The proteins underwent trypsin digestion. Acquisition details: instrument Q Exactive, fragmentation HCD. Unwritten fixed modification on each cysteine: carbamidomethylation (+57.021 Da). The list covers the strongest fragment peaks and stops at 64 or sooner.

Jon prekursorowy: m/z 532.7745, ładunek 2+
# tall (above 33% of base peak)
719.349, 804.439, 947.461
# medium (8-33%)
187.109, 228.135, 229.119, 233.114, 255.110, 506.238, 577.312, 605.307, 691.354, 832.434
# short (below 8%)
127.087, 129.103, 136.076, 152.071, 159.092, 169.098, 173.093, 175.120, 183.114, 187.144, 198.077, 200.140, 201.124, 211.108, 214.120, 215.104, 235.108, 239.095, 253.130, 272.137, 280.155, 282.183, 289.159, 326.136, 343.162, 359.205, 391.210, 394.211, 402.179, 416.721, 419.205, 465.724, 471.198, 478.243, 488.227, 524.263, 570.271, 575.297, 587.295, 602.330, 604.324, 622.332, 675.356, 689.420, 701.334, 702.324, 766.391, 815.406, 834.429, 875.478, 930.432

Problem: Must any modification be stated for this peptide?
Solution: Nope.

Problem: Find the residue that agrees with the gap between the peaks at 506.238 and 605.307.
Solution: The distance between the peaks is 99.069, which fits the residue mass of valine (V), 99.068.

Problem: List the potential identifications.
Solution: DRFSVNLDV, 0.99

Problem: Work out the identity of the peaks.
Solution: 719.349 = b6 | 947.461 = b8 | 804.439 = a7 | 605.307 = b5 | 233.114 = y2 | 506.238 = b4 | 832.434 = b7 | 187.109 = int SV | 577.312 = a5 | 229.119 = int LD | 691.354 = a6 | 255.110 = b2-NH3 | 228.135 = int NL | 200.140 = int NL-CO | 215.104 = y2-H2O | 272.137 = b2 | 488.227 = b4-H2O | 702.324 = b6-NH3 | 930.432 = b8-NH3 | 343.162 = int NLD | 201.124 = int LD-CO | 416.721 = b7++ | 478.243 = a4 | 419.205 = b3 | 402.179 = b3-NH3 | 214.120 = int VN | 815.406 = b7-NH3 | 701.334 = b6-H2O | 587.295 = b5-H2O | 169.098 = int SV-H2O | 391.210 = a3 | 235.108 = int FS | 524.263 = prec-NH3++ | 465.724 = b8-NH3++